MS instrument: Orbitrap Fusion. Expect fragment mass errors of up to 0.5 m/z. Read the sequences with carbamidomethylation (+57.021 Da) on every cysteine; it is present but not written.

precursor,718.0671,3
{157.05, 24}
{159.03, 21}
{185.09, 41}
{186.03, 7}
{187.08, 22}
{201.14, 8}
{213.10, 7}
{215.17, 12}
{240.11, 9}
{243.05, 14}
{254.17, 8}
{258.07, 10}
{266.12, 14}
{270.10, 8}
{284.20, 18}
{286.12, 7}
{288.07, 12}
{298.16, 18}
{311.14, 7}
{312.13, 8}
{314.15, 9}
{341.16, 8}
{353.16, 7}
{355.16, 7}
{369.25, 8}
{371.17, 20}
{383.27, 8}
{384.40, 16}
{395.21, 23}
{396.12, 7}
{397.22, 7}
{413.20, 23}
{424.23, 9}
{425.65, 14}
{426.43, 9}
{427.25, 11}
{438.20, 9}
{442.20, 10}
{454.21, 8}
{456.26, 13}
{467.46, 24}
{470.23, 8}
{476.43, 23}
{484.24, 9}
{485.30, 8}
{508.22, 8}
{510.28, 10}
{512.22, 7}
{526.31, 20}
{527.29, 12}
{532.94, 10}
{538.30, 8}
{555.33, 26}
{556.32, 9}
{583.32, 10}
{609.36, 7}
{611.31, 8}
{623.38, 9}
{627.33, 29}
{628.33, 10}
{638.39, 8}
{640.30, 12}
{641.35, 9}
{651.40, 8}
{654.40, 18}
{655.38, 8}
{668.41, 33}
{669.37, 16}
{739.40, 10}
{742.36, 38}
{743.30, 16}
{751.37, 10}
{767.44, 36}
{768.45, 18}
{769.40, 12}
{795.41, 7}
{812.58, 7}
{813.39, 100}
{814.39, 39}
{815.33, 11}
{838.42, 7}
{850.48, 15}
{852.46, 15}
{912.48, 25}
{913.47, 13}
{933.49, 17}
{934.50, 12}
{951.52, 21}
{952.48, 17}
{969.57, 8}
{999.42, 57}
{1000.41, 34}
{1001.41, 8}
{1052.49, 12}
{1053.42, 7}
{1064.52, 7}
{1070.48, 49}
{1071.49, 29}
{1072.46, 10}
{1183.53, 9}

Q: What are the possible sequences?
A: LALEQLVTTIASVADTIEEK(+8.01)
Match confidence: 0.99

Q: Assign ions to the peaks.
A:
284.20,y2
413.20,y3
526.31,y4
627.33,y5
314.15,y5^2
742.36,y6
813.39,y7
912.48,y8
999.42,y9
1070.48,y10
1183.53,y11
185.09,b2
298.16,b3
427.25,b4
555.33,b5
668.41,b6
767.44,b7
969.57,b9
266.12,y2-H2O
395.21,y3-H2O
609.36,y5-H2O
795.41,y7-H2O
538.30,b5-NH3
651.40,b6-NH3
850.48,b8-H2O
951.52,b9-H2O
532.94,b10-H2O^2
157.05,a2
396.12,y3-H2O iso1
556.32,b5 iso1
628.33,y5 iso1
669.37,b6 iso1
743.30,y6 iso1
768.45,b7 iso1
814.39,y7 iso1
913.47,y8 iso1
1000.41,y9 iso1
1071.49,y10 iso1

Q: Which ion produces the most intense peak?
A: The signal at m/z 813.39 is annotated y7: the last 7 residues (ADTIEEK), charge 1+.